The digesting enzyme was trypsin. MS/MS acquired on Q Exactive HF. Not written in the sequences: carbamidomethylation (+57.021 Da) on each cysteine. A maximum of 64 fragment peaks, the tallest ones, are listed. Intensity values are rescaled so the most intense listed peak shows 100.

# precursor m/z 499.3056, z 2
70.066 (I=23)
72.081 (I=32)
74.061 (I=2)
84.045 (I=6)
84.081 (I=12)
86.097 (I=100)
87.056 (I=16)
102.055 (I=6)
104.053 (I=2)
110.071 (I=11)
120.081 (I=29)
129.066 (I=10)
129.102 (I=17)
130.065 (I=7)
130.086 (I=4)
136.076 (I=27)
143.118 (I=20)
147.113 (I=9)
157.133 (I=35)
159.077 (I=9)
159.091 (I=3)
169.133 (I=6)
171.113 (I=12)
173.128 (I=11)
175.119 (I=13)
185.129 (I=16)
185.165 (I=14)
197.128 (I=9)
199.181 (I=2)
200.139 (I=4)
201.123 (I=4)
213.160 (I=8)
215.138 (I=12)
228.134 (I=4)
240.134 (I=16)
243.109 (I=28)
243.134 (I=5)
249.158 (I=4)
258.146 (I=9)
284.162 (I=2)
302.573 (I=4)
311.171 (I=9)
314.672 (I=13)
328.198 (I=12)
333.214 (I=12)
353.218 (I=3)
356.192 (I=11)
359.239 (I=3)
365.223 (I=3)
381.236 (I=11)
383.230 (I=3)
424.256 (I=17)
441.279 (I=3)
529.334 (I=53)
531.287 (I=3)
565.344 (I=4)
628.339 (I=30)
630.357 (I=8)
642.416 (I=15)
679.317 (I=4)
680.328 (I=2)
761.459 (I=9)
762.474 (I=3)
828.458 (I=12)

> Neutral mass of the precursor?
The m/z less the proton mass (1.00728), all multiplied by 2, is 996.597 Da.

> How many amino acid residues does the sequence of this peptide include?
10 residues.

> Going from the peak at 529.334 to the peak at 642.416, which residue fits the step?
The gap amounts to 113.082; the matching residue is leucine or isoleucine (L/I) at residue mass 113.084.

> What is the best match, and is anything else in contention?
AGNLIPVSVK 99%

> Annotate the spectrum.
70.066 (imm(P)); 72.081 (imm(V)); 84.081 (imm(K-NH3)); 86.097 (imm(L/I)); 87.056 (imm(N)); 129.066 (b2); 129.102 (y1-H2O); 130.086 (y1-NH3); 147.113 (y1); 243.109 (b3); 284.162 (int PVS); 328.198 (a4); 333.214 (y3); 356.192 (b4); 383.230 (int PVSV); 529.334 (y5); 642.416 (y6)

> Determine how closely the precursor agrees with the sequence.
The deviation from the calculated m/z of 499.3057 is -0.1 ppm.

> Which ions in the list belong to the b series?
b2, b3 and b4.

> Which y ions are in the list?
y1, y3, y5 and y6.

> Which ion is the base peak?
The m/z 86.097 peak is imm(L/I), meaning the immonium ion of leucine or isoleucine.